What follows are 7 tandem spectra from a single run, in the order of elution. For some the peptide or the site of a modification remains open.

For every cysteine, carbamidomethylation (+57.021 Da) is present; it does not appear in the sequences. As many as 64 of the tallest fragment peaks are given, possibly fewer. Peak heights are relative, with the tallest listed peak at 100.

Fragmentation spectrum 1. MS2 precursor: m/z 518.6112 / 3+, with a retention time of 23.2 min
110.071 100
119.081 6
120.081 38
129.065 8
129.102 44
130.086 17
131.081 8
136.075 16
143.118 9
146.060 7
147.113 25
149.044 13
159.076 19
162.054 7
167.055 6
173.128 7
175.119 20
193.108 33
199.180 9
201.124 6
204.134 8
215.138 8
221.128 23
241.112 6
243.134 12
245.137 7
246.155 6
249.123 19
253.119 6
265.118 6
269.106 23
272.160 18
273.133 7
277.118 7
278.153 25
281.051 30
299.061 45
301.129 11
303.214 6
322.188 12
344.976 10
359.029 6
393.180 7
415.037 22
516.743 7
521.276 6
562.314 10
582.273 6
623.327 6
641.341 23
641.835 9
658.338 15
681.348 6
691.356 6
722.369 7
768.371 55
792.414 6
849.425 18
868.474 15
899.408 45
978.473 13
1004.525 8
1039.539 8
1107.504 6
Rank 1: TGILEGNPLHKDMK as its M+1 isotope
Probability: 0.99
Fragment matches:
ion	m/z
immonium H	110.071
y1-H2O	129.102
y2	278.153
y1	147.113
y11²⁺	641.341
b2	159.076
b3	272.160
y1-NH3	130.086
y7	868.474
y5	658.338
y9	1039.539
a2	131.081
internal PLHKDM	722.369
y3	393.180
y4	521.276

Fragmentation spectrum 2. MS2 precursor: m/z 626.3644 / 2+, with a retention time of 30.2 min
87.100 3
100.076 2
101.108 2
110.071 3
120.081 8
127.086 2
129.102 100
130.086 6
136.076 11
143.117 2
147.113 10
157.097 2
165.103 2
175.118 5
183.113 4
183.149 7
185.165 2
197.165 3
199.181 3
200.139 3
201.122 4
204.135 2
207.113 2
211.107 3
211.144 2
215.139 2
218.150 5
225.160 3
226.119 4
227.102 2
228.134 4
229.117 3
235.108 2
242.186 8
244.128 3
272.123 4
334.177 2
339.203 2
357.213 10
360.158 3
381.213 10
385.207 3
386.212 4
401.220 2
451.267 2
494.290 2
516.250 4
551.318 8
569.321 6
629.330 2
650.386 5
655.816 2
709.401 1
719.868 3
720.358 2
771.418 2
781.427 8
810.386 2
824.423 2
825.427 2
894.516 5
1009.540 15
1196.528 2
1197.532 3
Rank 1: LKDIMVGIYAK as its M+1 isotope
Probability: 0.99
Fragment matches:
ion	m/z
y1-H2O	129.102
y9	1009.540
immonium Y	136.076
y3	381.213
b3	357.213
y1	147.113
y7	781.427
b2	242.186
y5	551.318
y10²⁺	569.321
y1-NH3	130.086
y2	218.150
y6	650.386
y8	894.516
y2-NH3	201.122
b2-NH3	225.160
y2-H2O	200.139
internal DIM	360.158
internal IMVG	401.220
b3-H2O	339.203
immonium K	101.108
internal GIY	334.177

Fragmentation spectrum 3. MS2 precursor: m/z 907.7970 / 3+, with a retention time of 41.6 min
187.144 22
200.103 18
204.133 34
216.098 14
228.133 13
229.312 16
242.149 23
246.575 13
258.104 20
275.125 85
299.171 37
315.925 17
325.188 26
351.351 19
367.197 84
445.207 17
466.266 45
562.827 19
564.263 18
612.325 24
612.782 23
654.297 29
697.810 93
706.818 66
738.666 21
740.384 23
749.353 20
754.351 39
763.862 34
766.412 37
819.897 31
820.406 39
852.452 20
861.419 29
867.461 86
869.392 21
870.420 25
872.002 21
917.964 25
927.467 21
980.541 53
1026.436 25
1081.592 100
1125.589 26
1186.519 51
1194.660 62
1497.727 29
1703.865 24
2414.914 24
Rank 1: HHTYRDSEPTTSILTITSNVVYGK as its M+2 isotope
Probability: 0.99
Fragment matches:
ion	m/z
y10	1081.592
b12-H2O²⁺	697.810
y8	867.461
b2	275.125
y3	367.197
b12²⁺	706.818
y11	1194.660
y9	980.541
y4	466.266
b13-H2O²⁺	754.351
y7	766.412
y2	204.133
b14²⁺	819.897
b11-H2O²⁺	654.297
b15-H2O²⁺	861.419
b15²⁺	870.420
b8	1026.436
b16-H2O²⁺	917.964
b10²⁺	612.782

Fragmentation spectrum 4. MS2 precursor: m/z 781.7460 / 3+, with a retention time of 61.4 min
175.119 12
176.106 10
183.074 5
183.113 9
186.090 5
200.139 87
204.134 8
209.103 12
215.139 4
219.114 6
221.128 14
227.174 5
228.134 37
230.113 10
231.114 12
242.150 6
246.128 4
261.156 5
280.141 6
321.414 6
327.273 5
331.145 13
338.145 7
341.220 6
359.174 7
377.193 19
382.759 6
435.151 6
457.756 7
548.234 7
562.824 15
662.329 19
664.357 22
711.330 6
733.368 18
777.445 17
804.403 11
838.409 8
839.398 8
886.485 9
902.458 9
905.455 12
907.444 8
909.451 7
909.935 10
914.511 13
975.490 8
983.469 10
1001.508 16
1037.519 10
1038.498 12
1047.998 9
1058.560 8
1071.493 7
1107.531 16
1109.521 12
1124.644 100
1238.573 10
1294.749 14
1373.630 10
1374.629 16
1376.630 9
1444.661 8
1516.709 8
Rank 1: NIIGCLDDFGIPLHLSTTVTR as its M+1 isotope
Probability: 0.90
Fragment matches:
ion	m/z
y10	1124.644
a2	200.139
b2	228.134
y6	664.357
y7	777.445
y18²⁺	1001.508
y10²⁺	562.824
y12	1294.749
y8	914.511
internal IGC	331.145
y1	175.119
b18-H2O²⁺	975.490
y8²⁺	457.756
b3	341.220
internal DDFG	435.151
internal II	227.174

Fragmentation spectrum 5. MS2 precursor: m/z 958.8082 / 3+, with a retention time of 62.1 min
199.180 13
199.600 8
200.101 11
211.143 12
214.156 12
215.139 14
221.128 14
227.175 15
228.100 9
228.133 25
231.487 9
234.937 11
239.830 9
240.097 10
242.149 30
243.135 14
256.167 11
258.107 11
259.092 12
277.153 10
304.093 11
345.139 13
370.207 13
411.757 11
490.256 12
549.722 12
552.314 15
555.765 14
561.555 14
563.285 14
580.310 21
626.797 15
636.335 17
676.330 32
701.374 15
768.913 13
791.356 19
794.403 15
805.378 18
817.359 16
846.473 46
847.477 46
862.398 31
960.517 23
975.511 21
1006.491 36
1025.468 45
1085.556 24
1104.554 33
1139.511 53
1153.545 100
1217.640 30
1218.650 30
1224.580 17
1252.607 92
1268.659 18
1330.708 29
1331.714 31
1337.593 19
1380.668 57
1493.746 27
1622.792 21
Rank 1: LLTDHPDVDFVQLQLNYADWDDLK as its M+1 isotope
Probability: 0.98
Fragment matches:
ion	m/z
b10	1153.545
b11	1252.607
b12	1380.668
y9	1139.511
y8	1025.468
b9	1006.491
y5	676.330
y7	862.398
internal QL	242.149
b13	1493.746
internal VQ	228.133
b5	580.310
y6	791.356
y10²⁺	626.797
a5	552.314
b2	227.175
internal LT	215.139
a2	199.180
internal QLQ	370.207
internal QL-CO	214.156
y4	490.256

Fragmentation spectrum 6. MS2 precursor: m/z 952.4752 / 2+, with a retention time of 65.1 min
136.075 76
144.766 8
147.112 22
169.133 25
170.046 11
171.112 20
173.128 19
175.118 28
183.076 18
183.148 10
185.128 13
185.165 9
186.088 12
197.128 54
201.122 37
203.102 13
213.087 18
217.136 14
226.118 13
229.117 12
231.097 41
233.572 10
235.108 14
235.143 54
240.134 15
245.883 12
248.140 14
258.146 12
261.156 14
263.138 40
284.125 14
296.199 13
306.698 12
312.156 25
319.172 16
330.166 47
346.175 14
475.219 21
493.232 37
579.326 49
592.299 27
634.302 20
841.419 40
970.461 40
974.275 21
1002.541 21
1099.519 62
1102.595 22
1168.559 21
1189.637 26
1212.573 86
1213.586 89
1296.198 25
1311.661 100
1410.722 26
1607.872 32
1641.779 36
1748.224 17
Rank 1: YVTEVVLEEFDFIGSR as its M+1 isotope
Probability: 0.99
Fragment matches:
ion	m/z
y11	1311.661
y10 isotope	1213.586
y10	1212.573
immonium Y	136.075
y9	1099.519
a2	235.143
y5	579.326
internal VTE	330.166
internal TE	231.097
y7	841.419
b2	263.138
y8	970.461
internal VT	201.122
b4	493.232
b14	1641.779
y1	175.118
b5	592.299
y12	1410.722
internal VTE-H2O	312.156
b4-H2O	475.219
internal IG	171.112
internal VT-CO	173.128
internal TE-H2O	213.087
y3	319.172
internal IGS-H2O	240.134
b3-H2O	346.175
internal TE-CO	203.102
internal EV	229.117
internal IGS	258.146

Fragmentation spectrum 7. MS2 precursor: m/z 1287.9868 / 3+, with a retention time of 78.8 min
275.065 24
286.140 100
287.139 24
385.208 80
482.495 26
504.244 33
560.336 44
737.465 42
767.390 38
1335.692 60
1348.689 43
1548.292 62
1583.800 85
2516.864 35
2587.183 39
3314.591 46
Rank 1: GVEVYFAGN[Deamidated]NISSDYVQNLIDIIGNRDFSVNVISK as its M+1 isotope
Probability: 0.35
Close rivals: GVEVYFAGNN[Deamidated]ISSDYVQNLIDIIGNRDFSVNVISK as its M+1 isotope (0.25); anything else (0.40)
Fragment matches under the best match:
ion	m/z
b3	286.140
y29²⁺	1583.800
b4	385.208
y28²⁺	1548.292
y12	1335.692
y5	560.336
y24²⁺	1348.689

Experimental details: The study's record names Anaerostipes caccae and Pseudoramibacter alactolyticus. Digested with trypsin. The peptide ions were fragmented by HCD; the mass spectrometer was Q Exactive.